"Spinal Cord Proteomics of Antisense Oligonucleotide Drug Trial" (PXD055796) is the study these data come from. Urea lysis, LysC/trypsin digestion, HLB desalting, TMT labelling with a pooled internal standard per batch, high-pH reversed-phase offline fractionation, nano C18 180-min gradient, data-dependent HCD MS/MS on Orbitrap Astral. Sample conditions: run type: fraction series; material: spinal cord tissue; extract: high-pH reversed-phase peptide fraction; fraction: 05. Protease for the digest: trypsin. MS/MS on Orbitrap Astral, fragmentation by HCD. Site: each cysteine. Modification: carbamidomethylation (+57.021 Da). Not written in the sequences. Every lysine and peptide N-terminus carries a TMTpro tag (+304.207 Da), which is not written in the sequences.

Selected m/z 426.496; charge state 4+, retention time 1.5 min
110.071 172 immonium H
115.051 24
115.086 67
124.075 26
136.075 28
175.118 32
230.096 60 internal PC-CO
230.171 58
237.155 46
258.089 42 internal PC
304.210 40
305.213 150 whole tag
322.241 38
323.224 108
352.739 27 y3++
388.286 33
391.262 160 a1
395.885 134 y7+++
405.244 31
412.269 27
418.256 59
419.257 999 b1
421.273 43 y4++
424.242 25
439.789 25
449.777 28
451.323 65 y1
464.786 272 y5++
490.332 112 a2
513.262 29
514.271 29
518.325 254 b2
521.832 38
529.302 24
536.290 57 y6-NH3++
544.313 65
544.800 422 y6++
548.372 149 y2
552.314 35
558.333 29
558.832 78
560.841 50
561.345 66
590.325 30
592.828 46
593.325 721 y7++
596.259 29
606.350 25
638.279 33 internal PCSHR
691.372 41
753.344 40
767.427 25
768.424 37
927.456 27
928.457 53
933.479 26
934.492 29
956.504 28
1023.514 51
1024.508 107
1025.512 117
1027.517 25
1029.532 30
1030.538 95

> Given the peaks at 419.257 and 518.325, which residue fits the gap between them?
They sit 99.068 apart, and that matches valine (V) (residue mass 99.068).

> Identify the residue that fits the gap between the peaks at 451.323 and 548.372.
The gap equals 97.049 and corresponds to proline (P), which has a residue mass of 97.053.

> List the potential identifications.
NVPCSHRPK
Probability: 99%

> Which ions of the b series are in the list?
b1 and b2.

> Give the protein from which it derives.
Plexin-A4 (PLXNA4, Q9HCM2), residues 1539 to 1547.